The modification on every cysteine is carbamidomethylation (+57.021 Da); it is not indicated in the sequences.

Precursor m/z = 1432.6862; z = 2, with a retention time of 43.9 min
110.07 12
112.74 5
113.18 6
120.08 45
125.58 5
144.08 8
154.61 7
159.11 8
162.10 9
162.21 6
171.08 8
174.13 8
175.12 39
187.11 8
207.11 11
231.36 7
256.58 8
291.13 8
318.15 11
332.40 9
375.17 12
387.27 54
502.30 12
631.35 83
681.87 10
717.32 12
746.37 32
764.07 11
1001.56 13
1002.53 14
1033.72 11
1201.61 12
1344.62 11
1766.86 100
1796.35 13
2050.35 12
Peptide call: VSASFTSTAM(+15.99)VPETTHEAAAIDEDVLR
Estimated probability: 90%
Calculated monoisotopic mass: 2863.3546 Da | Bond coverage: 8 of 26 | Protein: RING-type E3 ubiquitin-protein ligase PPIL2 (PPIL2, Q13356) | Position in protein: 246-272 | Protein's organism: Homo sapiens
Annotated peaks: 175.12: y1 | 387.27: y3 | 502.30: y4 | 631.35: y5 | 746.37: y6 | 1201.61: y11 | 1766.86: y16 | 187.11: b2 | 159.11: a2 | 110.07: imm H | 120.08: imm F

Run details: Source organism: Homo sapiens. Cleavage enzyme: trypsin. MS/MS fragmentation: HCD.